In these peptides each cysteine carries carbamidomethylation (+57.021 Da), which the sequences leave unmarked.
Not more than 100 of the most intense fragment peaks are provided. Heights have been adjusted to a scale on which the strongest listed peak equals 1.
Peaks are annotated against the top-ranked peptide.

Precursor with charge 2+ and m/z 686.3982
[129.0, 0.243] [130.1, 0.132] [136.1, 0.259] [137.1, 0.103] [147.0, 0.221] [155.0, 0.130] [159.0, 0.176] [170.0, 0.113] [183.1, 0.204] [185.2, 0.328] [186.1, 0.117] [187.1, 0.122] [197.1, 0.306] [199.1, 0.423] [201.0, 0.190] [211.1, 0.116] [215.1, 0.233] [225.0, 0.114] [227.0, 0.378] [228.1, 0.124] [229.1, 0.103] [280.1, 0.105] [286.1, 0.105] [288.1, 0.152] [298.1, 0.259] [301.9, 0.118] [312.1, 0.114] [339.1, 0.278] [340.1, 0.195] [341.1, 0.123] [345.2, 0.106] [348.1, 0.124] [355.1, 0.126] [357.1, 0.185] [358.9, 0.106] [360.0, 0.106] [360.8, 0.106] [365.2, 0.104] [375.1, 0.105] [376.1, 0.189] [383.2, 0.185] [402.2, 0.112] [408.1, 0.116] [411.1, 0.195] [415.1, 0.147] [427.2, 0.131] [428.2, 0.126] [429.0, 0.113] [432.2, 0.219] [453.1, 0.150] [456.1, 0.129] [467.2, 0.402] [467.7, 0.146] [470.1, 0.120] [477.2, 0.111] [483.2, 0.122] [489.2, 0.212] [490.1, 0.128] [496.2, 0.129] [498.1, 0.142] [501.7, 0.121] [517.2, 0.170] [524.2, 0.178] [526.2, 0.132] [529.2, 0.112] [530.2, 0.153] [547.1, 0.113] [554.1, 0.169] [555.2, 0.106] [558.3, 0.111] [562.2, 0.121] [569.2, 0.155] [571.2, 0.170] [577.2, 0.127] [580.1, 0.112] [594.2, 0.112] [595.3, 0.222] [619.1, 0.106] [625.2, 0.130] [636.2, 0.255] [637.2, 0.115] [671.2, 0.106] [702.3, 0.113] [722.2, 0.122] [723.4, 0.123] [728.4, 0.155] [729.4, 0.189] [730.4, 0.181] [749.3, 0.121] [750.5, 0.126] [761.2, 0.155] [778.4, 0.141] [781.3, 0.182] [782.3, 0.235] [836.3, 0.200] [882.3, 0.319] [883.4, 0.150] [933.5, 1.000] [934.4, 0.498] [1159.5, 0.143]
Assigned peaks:
y1	147.0
y3	376.1
y4	489.2
y5	636.2
y6	749.3
y8	933.5
y8++	467.2
y10	1159.5
y1-H2O	129.0
a2	185.2
y5 isotope	637.2
y8 isotope	934.4
First choice: VLPEPSLFLTQK, secure, 99%
Mods: none; Error: +0.7 ppm; Intensity explained: 22%; Cleavages seen: 7 of 11; Protein's organism: Trichodesmium erythraeum; Precursor neutral mass: 1370.782 Da

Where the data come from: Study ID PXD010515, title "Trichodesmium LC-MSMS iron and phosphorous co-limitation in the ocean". Source organism: Trichodesmium erythraeum IMS101. Experimental condition: strain: IMS101. Proteins were proteolysed with trypsin. Acquisition instrument: Orbitrap Fusion. Expect fragment mass errors of up to 0.5 m/z.